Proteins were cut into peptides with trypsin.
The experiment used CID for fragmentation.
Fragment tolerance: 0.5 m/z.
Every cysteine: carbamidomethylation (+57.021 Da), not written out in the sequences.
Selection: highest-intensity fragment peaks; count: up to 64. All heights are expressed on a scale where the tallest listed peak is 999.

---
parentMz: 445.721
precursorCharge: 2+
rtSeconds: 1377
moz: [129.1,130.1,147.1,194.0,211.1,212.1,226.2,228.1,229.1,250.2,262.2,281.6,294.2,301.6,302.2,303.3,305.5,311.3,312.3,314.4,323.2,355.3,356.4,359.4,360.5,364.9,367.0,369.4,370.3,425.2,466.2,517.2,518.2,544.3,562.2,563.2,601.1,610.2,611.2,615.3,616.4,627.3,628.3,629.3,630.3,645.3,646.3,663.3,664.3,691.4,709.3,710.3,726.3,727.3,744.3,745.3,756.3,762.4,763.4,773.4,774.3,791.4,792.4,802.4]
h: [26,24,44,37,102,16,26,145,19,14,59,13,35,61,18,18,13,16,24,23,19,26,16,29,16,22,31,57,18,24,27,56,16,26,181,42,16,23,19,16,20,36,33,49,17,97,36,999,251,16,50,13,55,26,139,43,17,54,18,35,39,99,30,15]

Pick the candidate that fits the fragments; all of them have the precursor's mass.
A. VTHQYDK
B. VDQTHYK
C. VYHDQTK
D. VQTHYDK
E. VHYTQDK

D: VQTHYDK.

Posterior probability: 0.99
Peak labels: 129.1 -> y1-H2O, 147.1 -> y1, 211.1 -> b2-NH3, 228.1 -> b2, 262.2 -> y2, 312.3 -> b3-NH3, 425.2 -> y3, 466.2 -> b4, 544.3 -> y4-H2O, 562.2 -> y4, 563.2 -> y4 M+1, 629.3 -> b5, 630.3 -> b5 M+1, 645.3 -> y5-H2O, 663.3 -> y5, 664.3 -> y5 M+1, 726.3 -> b6-H2O, 744.3 -> b6, 745.3 -> b6 M+1, 773.4 -> y6-H2O, 774.3 -> y6-NH3, 791.4 -> y6, 792.4 -> y6 M+1